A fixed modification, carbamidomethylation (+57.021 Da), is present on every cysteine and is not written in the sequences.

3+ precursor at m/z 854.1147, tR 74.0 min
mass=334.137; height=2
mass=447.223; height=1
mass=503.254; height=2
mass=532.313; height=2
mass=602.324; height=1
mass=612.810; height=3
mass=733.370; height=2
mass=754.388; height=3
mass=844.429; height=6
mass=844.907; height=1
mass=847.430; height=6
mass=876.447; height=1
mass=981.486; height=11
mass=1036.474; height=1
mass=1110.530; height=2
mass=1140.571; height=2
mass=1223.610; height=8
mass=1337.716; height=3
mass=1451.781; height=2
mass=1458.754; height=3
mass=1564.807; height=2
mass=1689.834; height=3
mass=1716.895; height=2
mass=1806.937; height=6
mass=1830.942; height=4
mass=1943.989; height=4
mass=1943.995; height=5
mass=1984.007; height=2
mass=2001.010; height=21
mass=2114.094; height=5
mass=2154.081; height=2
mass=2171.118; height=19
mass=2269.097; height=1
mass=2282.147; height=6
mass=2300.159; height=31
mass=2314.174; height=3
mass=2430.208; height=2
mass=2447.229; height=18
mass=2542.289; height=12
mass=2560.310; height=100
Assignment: IFEGLGHLEVLELEHNQVQEAR
Probability correct: 99%
Close rivals: n/a
PTMs: none
Formula: C113H178N32O36
Order not fixed by the main ion series: L11-E12, Q19-R22
Fragment matches:
int FEG	334.137
b4	447.223
y4	503.254
y5	602.324
y12(2+)	733.370
b7	754.388
y7	844.429
y14(2+)	847.430
y8	981.486
y9	1110.530
y10	1223.610
b12	1337.716
y13	1564.807
b15	1716.895
y15	1806.937
b16	1830.942
y16	1943.995
y17-17	1984.007
y17	2001.010
y18	2114.094
y19-17	2154.081
y19	2171.118
y20-18	2282.147
y20	2300.159
y21-17	2430.208
y21	2447.229
prec	2560.310

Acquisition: Proteins were digested with trypsin. The mass spectrometer was timsTOF Pro.